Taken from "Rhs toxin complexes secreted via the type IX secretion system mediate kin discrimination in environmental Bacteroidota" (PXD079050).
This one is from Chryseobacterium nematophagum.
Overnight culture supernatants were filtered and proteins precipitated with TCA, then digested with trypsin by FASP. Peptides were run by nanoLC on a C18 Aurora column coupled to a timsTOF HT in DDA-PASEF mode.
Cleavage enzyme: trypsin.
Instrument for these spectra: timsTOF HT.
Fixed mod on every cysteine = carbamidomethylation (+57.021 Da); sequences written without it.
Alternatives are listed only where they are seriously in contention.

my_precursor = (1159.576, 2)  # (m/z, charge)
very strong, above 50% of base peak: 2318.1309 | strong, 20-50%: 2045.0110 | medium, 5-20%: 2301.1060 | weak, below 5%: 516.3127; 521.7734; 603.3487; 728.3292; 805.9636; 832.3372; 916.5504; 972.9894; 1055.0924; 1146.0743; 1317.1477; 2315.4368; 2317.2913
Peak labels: {"516.3127": "y5", "603.3487": "y6", "916.5504": "y9", "2045.0110": "y19", "728.3292": "b6", "2318.1309": "p"}
Shortlist:
- CIPLDEDMEEGISLISGKPSK | fairly confident
Chemical formula: C98H164N24O36S2; Theoretical neutral mass: 2317.1181 Da; Share of listed intensity explained: 85%; Bond coverage: 5 of 20; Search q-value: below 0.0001; From protein: Proline--tRNA ligase (proS, A0A3M7TMM7); Protein's organism: Chryseobacterium nematophagum; Observed mass: 2317.137 Da